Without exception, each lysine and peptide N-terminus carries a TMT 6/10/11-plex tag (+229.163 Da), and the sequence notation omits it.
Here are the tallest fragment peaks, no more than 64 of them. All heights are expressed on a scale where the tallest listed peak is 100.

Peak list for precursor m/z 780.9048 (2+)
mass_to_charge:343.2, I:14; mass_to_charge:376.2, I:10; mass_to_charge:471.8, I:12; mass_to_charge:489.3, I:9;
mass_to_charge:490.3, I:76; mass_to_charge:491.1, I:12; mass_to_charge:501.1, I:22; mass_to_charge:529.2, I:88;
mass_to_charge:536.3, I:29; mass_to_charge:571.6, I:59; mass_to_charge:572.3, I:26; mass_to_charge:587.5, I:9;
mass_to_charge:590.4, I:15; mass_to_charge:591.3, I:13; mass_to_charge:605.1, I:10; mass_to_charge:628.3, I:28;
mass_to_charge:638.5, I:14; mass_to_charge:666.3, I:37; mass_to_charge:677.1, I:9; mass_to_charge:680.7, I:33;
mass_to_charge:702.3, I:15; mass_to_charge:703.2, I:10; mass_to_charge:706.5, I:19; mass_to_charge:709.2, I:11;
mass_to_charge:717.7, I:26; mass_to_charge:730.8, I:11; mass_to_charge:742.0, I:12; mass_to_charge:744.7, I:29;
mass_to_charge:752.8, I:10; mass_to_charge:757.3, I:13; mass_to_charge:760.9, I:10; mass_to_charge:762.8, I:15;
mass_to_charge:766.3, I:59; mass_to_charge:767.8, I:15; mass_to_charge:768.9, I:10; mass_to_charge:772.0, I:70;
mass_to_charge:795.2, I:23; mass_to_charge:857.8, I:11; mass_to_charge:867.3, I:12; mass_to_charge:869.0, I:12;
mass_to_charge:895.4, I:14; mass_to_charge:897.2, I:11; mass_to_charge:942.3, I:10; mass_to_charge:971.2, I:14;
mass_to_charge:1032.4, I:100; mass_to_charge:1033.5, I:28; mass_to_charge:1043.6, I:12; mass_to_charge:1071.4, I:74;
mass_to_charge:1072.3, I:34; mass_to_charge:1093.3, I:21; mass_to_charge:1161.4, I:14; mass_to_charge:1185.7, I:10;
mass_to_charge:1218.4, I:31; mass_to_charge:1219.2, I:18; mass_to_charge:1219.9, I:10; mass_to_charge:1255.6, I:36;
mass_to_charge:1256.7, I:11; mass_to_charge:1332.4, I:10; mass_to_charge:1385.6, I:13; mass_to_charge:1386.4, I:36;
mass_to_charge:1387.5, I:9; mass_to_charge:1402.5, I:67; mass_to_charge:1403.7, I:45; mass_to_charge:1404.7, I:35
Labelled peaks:
m/z 343.2: b1
m/z 471.8: b6^2
m/z 490.3: y4
m/z 491.1: y4 13C
m/z 501.1: a3
m/z 529.2: b3
m/z 571.6: b8^2
m/z 666.3: b4
m/z 766.3: y6
m/z 772.0: prec-H2O^2
m/z 895.4: y7
m/z 942.3: b6
m/z 1032.4: y8
m/z 1033.5: y8 13C
m/z 1071.4: b7
m/z 1072.3: b7 13C
m/z 1161.4: y9
m/z 1218.4: y10
m/z 1255.6: b9
m/z 1256.7: b9 13C
Call: LGEHEFEALMR - very high
PTMs: only the fixed ones; Calculated monoisotopic mass: 1559.7969 Da; Backbone bonds with an ion: 9 of 10; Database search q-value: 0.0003; Taxon: Homo sapiens; Order not shown by the fragments: M10-R11

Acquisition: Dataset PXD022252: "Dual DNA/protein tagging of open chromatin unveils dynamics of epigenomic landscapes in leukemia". The sample was obtained from Homo sapiens. Sample conditions: material: nuclear lysate; extract: streptavidin enrichment of biotin-tagged chromatin proteins. The peptides come from proteins digested with trypsin. Measured on LTQ Orbitrap (CID). Expect fragment mass errors of up to 0.5 m/z.